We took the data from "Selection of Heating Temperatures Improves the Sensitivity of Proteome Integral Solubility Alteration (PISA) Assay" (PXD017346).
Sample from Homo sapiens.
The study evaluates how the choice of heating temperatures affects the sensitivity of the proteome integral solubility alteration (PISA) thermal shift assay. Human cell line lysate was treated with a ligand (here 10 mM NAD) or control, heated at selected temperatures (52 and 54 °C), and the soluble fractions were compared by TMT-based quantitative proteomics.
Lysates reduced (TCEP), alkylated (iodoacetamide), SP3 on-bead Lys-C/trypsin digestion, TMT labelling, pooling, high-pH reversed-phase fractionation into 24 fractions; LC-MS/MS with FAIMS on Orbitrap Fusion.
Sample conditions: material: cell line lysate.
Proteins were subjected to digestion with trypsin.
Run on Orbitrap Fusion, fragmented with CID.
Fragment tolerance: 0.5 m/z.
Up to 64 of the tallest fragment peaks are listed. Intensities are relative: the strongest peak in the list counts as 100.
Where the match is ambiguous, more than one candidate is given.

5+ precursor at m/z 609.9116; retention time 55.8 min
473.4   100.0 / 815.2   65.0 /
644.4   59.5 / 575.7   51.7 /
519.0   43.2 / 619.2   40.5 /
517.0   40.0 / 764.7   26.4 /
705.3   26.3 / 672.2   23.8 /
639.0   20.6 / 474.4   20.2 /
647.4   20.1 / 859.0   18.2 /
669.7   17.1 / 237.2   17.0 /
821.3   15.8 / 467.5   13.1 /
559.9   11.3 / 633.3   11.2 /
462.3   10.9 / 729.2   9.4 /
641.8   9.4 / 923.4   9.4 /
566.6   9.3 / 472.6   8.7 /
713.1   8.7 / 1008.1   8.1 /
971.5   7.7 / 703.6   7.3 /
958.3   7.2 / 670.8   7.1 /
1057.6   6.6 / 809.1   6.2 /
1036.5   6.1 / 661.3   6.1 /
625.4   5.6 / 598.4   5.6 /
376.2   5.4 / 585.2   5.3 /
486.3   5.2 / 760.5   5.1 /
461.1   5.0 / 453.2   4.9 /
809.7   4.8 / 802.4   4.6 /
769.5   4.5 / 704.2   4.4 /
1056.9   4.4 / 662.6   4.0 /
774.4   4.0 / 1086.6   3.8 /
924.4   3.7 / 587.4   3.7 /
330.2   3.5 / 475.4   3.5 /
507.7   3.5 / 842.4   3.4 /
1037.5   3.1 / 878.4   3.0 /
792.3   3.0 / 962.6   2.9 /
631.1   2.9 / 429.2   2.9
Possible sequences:
  (+229.16)-SQMESMLISGYALNC(+57.02)VVGSQGMPK(+229.16), 90%
Mods: a TMT 6/10/11-plex tag on the N-terminus, carbamidomethylation on C15 and a TMT 6/10/11-plex tag on K24; Elemental formula: C124[13C]8H219N31[15N]2O40S4; Intensity explained: 56%; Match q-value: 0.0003; Order taken from the database: S1-E4, I8-S9, Y11-A12, N14-C15, G18-Q20, G21-M22
Ion assignments: y1 (376.2) | y2 (473.4) | y2(2+) (237.2) | y4 (661.3) | y7(2+) (467.5) | y8(2+) (517.0) | y9(2+) (566.6) | y11(2+) (703.6) | b4 (705.3) | b5 (792.3) | b6 (923.4) | b6(2+) (462.3) | b7 (1036.5) | b7(2+) (519.0) | b9(2+) (619.2) | b10(2+) (647.4) | b12(2+) (764.7) | b13(2+) (821.3) | y3-NH3 (587.4) | y4-NH3 (644.4) | b5-H2O (774.4) | y2 isotope (474.4) | b6 isotope (924.4) | b7 isotope (1037.5)